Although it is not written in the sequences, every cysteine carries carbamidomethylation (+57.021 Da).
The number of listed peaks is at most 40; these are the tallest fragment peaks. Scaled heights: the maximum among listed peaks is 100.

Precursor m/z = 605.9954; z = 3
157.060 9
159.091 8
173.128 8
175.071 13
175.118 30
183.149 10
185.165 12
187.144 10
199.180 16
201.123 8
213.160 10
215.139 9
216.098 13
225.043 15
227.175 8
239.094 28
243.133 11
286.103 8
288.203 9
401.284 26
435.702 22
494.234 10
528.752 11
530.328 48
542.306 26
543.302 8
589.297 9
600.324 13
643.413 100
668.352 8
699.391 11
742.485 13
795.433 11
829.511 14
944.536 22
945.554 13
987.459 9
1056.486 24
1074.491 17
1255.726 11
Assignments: 175.12 y1 +R, 288.20 y2 +L, 401.28 y3 +I, 530.33 y4 +E, 643.41 y5 +L, 742.49 y6 +V, 829.51 y7 +S, 944.54 y8 +D, 1255.73 y11 +PTI, 175.07 b2 +SS, 987.46 b9, 494.23 b9(2+), 1074.49 b10 +S, 157.06 b2-H2O, 286.10 b3-H2O, 1056.49 b10-H2O, 185.17 internal-VL-CO, 187.14 internal-TI-CO, 199.18 internal-IL-CO, 213.16 internal-VL, 215.14 internal-TI, 227.18 internal-IL, 243.13 internal-LE
Peptide call: SSEEKPTIDSVLEILR, high
Modifications: none
Theoretical neutral mass: 1814.9626 Da
Error: +1.0 ppm
Cleavages seen: 10 of 15

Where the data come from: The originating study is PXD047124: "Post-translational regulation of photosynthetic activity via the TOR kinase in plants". Derived from Nicotiana benthamiana. Agroinfiltrated leaves; biotin-labelled proteins enriched on streptavidin beads, or GFP-fusions immunoprecipitated with anti-GFP nanobody beads; on-bead or S-trap trypsin digestion; C18 nanoLC, Q Exactive Plus positive mode, top-10 DDA. Experimental condition: material: leaf. Protease: trypsin. Ion dissociation was performed by HCD.